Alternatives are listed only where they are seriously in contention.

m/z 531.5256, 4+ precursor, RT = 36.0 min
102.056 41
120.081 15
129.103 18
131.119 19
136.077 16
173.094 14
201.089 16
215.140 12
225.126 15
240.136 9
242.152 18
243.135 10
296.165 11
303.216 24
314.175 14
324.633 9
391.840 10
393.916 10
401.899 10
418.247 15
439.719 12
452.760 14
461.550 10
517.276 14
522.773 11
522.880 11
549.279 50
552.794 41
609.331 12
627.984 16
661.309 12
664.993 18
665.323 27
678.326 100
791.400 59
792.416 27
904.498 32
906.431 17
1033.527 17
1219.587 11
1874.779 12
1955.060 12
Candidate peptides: {"LQKEYDELAELLEMDRK": "99%"}
Elemental formula: C92H151N23O32S | Share of listed intensity explained: 74% | Neutral mass: 2122.073 Da
Ion assignments:
102.056 41 imm. E
120.081 15 n/a
129.103 18 y1-H2O
131.119 19 n/a
136.077 16 imm. Y
173.094 14 int. AE-CO
201.089 16 int. AE
215.140 12 int. EL-CO
225.126 15 b2-NH3
240.136 9 n/a
242.152 18 b2
243.135 10 int. EL
296.165 11 int. ELA-H2O
303.216 24 y2
314.175 14 int. ELA
324.633 9 n/a
391.840 10 n/a
393.916 10 n/a
401.899 10 n/a
418.247 15 y3
439.719 12 n/a
452.760 14 y7++
461.550 10 n/a
517.276 14 y8++
522.773 11 n/a
522.880 11 n/a
549.279 50 y4
552.794 41 y9++
609.331 12 y10++
627.984 16 y15+++
661.309 12 y5-NH3
664.993 18 n/a
665.323 27 n/a
678.326 100 y5
791.400 59 y6
792.416 27 n/a
904.498 32 y7
906.431 17 b7
1033.527 17 y8
1219.587 11 b10
1874.779 12 n/a
1955.060 12 n/a

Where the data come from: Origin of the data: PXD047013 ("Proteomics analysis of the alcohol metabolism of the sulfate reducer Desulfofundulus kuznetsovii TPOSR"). Sample from Desulfofundulus sp. TPOSR. Recorded for this sample: strain: TPOSR (DSM 110707); genome: GCF_011393055.1; material: cells; treatment: methanol (20 mM) as electron donor; time: mid-exponential phase. The protease here was trypsin. Setup: Orbitrap Exploris 480, HCD.